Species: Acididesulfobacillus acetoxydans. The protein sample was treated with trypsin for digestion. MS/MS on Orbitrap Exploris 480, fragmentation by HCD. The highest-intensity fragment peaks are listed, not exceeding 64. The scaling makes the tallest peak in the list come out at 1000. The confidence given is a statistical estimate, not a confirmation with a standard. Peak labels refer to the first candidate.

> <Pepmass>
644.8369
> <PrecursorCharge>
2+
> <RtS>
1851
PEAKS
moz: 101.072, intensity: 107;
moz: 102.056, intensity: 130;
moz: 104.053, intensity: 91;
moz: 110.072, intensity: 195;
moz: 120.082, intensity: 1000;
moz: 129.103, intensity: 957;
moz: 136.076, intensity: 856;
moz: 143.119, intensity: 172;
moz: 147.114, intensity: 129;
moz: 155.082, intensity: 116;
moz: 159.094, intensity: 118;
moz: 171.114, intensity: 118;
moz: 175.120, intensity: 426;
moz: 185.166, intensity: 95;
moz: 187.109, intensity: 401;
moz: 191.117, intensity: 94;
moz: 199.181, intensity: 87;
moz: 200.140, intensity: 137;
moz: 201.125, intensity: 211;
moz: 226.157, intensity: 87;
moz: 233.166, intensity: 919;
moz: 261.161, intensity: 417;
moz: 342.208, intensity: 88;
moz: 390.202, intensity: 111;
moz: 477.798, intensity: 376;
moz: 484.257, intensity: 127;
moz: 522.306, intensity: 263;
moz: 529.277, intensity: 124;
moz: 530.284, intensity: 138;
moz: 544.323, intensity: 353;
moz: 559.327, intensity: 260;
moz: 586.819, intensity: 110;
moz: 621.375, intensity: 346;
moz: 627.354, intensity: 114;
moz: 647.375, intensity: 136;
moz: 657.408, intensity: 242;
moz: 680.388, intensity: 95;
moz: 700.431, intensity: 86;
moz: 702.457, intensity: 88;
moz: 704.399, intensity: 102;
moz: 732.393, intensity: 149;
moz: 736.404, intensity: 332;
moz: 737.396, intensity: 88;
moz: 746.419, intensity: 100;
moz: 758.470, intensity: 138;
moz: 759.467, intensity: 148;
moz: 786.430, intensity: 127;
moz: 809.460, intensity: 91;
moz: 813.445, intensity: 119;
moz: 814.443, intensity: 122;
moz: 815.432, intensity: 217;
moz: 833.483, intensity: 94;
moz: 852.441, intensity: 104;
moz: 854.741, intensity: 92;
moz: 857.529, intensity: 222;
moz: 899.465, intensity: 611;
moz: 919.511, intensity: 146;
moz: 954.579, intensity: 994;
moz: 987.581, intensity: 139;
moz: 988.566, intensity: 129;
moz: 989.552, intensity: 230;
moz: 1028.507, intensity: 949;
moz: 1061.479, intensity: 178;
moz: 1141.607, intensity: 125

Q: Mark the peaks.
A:
102.056	imm. E
120.082	imm. F
136.076	imm. Y
143.119	int VA-CO
171.114	int VA
175.120	y1
233.166	a2
261.161	b2
390.202	b3
522.306	y4
621.375	y5
736.404	y6
899.465	y7
1028.507	y8

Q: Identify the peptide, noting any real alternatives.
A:
1. FLEYDVALYR - very strong
Likely also present: ATYPSLLGLAGAR (2+, m/z 645.37): y6 544.323, y7 657.408, y9 857.529, y10 954.579